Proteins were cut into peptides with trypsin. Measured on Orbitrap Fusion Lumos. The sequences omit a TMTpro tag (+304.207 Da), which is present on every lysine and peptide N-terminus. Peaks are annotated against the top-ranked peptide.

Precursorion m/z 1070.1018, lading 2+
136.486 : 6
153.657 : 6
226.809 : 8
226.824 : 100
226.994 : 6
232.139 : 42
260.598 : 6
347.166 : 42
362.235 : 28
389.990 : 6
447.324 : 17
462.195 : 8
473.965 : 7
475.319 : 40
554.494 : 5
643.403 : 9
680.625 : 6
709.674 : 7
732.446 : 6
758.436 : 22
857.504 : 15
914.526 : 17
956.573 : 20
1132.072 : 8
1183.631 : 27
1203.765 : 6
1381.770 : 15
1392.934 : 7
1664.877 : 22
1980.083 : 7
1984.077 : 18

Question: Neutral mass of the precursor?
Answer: M = (m/z − 1.00728) × 2 = 2138.189 Da.

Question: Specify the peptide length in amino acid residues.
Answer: 18 residues in total.

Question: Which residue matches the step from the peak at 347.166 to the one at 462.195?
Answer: The gap comes to 115.029. The residue that fits is aspartate (D), residue mass 115.027.

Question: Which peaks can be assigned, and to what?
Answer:
ion	m/z
y2 +GR	232.139
y3 +D	347.166
y4 +D	462.195
y8	914.526
y11 +PGD	1183.631
y13 +VV	1381.770
y16 +PAD	1664.877
b1 +G	362.235
b2 +L	475.319
b4 +PA	643.403
b5 +D	758.436
b6 +V	857.504
b7 +V	956.573
a2	447.324

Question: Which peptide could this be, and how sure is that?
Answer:
* GLPADVVPGDILLLDDGR: 0.99

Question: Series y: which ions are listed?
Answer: y2, y3, y4, y8, y11, y13 and y16.

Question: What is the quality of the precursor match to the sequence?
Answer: The theoretical value, m/z 1070.1027, yields a relative error of -0.8 ppm.

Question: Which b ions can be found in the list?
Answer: b1, b2, b4, b5, b6 and b7.